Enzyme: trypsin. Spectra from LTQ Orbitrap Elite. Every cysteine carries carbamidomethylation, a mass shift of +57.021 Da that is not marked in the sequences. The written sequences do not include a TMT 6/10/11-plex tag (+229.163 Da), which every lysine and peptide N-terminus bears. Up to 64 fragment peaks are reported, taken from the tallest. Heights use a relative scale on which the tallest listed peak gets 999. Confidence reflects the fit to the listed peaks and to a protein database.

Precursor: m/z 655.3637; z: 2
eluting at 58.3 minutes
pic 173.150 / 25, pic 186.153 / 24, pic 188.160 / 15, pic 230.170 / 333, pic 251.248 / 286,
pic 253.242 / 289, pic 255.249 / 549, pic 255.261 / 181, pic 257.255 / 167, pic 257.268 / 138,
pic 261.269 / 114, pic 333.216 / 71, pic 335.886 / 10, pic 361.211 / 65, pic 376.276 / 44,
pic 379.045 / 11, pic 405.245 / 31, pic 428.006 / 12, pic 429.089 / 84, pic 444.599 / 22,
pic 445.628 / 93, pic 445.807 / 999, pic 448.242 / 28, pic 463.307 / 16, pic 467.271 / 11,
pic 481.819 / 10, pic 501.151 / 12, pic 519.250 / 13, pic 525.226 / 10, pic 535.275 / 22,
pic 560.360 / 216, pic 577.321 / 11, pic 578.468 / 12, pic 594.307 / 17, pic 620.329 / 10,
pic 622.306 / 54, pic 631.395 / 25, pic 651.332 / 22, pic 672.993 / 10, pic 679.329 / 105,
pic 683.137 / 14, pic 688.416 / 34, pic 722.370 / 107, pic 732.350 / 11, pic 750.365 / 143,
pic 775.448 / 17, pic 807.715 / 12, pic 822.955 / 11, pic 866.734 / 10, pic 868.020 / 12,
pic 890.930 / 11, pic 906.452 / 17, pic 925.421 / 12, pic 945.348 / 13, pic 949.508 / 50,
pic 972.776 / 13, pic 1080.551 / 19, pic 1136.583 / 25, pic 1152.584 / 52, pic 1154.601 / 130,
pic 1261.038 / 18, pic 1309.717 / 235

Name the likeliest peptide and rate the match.
MSSSGAPSK - confident

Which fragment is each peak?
[(376.276, "y1"), (463.307, "y2"), (560.360, "y3"), (631.395, "y4"), (688.416, "y5"), (775.448, "y6"), (949.508, "y8"), (361.211, "b1"), (448.242, "b2"), (535.275, "b3"), (622.306, "b4"), (679.329, "b5"), (750.365, "b6"), (732.350, "b6-H2O"), (333.216, "a1"), (594.307, "a4"), (651.332, "a5"), (722.370, "a6"), (1309.717, "p"), (230.170, "intact tag")]

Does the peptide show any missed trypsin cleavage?
None.